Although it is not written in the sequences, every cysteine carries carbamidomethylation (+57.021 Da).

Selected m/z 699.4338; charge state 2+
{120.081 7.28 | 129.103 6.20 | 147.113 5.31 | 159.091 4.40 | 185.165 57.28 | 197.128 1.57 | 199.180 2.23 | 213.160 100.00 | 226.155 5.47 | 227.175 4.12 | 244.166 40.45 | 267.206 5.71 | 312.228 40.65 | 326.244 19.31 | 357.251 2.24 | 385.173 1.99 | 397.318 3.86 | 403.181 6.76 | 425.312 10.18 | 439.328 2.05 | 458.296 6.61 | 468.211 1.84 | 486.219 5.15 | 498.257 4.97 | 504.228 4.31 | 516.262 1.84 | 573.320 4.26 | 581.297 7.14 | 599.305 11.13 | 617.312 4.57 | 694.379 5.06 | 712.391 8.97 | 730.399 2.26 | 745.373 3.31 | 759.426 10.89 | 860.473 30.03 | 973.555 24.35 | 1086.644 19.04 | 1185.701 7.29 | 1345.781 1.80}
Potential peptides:
- VLVILTSVDTIPK (99%)
Theoretical neutral mass: 1396.8541 Da
Share of listed intensity explained: 83%
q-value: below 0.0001
Observed mass: 1396.853 Da
Order taken from the database: V1-L2, S7-V8
Fragment assignments: 147.113: y1, 244.166: y2, 357.251: y3, 458.296: y4, 573.320: y5, 759.426: y7, 860.473: y8, 973.555: y9, 1086.644: y10, 1185.701: y11, 213.160: b2, 312.228: b3, 425.312: b4, 129.103: y1-18, 226.155: y2-18, 185.165: a2, 397.318: a4, 199.180: internal IL-28, 227.175: internal IL, 326.244: internal LVI, 403.181: internal TSVD, 439.328: internal LVIL

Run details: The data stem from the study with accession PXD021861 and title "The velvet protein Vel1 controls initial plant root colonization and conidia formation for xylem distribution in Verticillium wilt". Organism: Verticillium dahliae JR2. The sample: strain: JR2; material: mycelium; medium: potato dextrose medium; time: 72 h growth; extract: GFP-Trap affinity pull-down. Protease for the digest: trypsin. Instrument for these spectra: Q Exactive HF. Processing: isotope clusters collapsed and converted to charge 1; other peaks left as measured.